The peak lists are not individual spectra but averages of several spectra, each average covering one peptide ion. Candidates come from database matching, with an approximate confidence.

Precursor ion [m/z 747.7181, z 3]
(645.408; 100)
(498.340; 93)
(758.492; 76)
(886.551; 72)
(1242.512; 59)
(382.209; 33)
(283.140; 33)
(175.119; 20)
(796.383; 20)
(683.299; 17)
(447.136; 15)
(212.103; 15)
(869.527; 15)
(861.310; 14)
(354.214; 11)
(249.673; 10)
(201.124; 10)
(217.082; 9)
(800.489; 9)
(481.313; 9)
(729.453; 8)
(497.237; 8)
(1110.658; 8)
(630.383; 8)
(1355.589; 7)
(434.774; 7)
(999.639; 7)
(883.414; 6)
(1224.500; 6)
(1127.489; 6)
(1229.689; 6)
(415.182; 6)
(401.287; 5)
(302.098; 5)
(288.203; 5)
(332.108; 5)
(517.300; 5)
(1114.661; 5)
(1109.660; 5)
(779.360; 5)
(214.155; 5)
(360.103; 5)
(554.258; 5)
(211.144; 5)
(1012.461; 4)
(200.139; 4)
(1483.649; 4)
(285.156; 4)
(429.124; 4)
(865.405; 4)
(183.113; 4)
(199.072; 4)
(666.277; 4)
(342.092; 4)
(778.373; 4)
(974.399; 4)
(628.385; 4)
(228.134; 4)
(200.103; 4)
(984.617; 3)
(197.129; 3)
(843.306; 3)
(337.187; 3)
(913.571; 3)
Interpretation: PNAVN[+0.9840]GELSEDDIQLFPLLR (prob. 0.99)
Mods: deamidation on N5 | Molecular formula: C99H157N25O34 | Calculated monoisotopic mass: 2240.1325 Da | Share of listed intensity explained: 88% | Bond coverage: 18 of 19
Assignments:
  175.119 y1
  183.113 LS-H2O internal
  199.072 SE-H2O internal
  201.124 LS internal
  211.144 PL internal
  212.103 b2
  217.082 SE internal
  249.673 y4 2+
  283.140 b3
  285.156 NAV internal
  288.203 y2
  302.098 N[+0.9840]GE internal
  332.108 SED internal
  342.092 EDD-H2O internal
  354.214 a4
  360.103 EDD internal
  382.209 b4
  401.287 y3
  415.182 N[+0.9840]GEL internal
  447.136 SEDD internal
  481.313 y4-NH3
  497.237 b5
  498.340 y4
  554.258 b6
  628.385 y5-NH3
  645.408 y5
  666.277 b7-NH3
  683.299 b7
  758.492 y6
  778.373 b8-H2O
  779.360 b8-NH3
  796.383 b8
  865.405 b9-H2O
  869.527 y7-NH3
  883.414 b9
  886.551 y7
  999.639 y8
  1012.461 b10
  1114.661 y9
  1127.489 b11
  1224.500 b12-H2O
  1229.689 y10
  1242.512 b12
  1355.589 b13
  1483.649 b14

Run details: The sample was obtained from Escherichia coli. Fragmentation was done with HCD.